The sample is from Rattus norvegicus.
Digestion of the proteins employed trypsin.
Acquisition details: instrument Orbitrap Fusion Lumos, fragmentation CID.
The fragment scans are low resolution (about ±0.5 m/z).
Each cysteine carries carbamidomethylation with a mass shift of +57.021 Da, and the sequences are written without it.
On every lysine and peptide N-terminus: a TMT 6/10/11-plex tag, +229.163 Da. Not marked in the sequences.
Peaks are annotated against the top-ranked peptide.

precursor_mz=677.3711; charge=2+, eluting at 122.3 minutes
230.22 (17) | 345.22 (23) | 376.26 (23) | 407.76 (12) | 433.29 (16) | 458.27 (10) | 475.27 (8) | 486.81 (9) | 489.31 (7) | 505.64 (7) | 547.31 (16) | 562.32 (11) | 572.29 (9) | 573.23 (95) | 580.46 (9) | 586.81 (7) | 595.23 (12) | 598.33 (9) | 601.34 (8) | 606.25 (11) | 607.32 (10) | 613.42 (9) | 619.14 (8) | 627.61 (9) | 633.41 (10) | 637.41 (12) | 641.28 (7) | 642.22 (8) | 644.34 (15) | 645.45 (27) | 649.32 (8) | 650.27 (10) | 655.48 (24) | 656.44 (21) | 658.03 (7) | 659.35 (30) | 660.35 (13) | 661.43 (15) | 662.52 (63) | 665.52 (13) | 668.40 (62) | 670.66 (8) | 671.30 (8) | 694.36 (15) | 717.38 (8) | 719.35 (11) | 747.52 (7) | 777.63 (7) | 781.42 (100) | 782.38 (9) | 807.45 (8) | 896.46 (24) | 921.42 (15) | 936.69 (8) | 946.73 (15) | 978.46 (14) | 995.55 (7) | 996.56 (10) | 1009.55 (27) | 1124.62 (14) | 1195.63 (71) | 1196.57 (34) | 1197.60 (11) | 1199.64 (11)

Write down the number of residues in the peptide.
9 residues.

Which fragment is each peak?
y1 +K at 376.26, y2 +G at 433.29, y3 +F at 580.46, y4 +G at 637.41, y5 +G at 694.36, y6 +S at 781.42, y7 +D at 896.46, y8 +L at 1009.55, b1 +D at 345.22, b2 +L at 458.27, b3 +D at 573.23, b5 +SG at 717.38, b7 +GF at 921.42, b8 +G at 978.46, y3-H2O at 562.32, b4-H2O at 642.22, p-H2O++ at 668.40, y6 13C at 782.38

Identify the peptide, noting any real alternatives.
DLDSGGFGK
Posterior probability: 99%